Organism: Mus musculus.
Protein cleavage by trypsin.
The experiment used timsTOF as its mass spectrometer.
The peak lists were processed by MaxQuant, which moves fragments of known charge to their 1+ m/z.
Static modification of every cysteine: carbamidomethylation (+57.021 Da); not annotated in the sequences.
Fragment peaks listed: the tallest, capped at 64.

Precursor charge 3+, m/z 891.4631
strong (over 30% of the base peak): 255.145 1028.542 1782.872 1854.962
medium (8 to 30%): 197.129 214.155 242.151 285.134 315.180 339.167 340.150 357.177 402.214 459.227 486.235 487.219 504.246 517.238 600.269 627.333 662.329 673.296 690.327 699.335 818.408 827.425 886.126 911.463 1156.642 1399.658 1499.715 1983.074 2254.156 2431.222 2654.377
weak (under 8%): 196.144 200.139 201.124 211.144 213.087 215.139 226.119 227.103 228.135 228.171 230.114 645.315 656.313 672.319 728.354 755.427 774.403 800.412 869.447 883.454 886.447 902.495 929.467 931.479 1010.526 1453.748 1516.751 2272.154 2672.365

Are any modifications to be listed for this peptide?
No.

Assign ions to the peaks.
| m/z | ion |
|---|---|
| 197.129 | internal LT-H2O |
| 200.139 | internal QV-CO |
| 201.124 | internal TV |
| 211.144 | internal PL |
| 213.087 | internal PD |
| 214.155 | a2 |
| 215.139 | internal LT |
| 228.135 | internal QV |
| 228.171 | internal VK |
| 230.114 | internal TQ |
| 242.151 | b2 |
| 255.145 | y2 |
| 285.134 | internal FH |
| 315.180 | internal WK |
| 339.167 | b3-H2O |
| 340.150 | b3-NH3 |
| 357.177 | b3 |
| 402.214 | y3 |
| 486.235 | b4-H2O |
| 487.219 | b4-NH3 |
| 504.246 | b4 |
| 517.238 | y4 |
| 627.333 | internal PLTTVD |
| 645.315 | b11++ |
| 662.329 | a5 |
| 672.319 | b5-H2O |
| 673.296 | b5-NH3 |
| 690.327 | b5 |
| 699.335 | y6-H2O |
| 800.412 | b6-H2O |
| 818.408 | b6 |
| 931.479 | y8 |
| 1010.526 | y9-H2O |
| 1028.542 | y9 |
| 1156.642 | y10 |
| 1399.658 | b12-H2O |
| 1499.715 | b13-NH3 |
| 1516.751 | b13 |
| 1854.962 | b16 |
| 1983.074 | y18 |
| 2254.156 | b20-NH3 |
| 2431.222 | y21 |
| 2672.365 | p |

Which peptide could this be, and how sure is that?
QIDFWKPDSATQVKPLTTVDFHV
Confidence: 99%
Runners-up: none close

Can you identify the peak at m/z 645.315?
mz=645.315; ion=b11++; description=the first 11 residues (QIDFWKPDSAT), charge 2+

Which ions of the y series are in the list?
y2, y3, y4, y8, y9, y10, y18 and y21.

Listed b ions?
b2, b3, b4, b5, b6, b11, b13 and b16.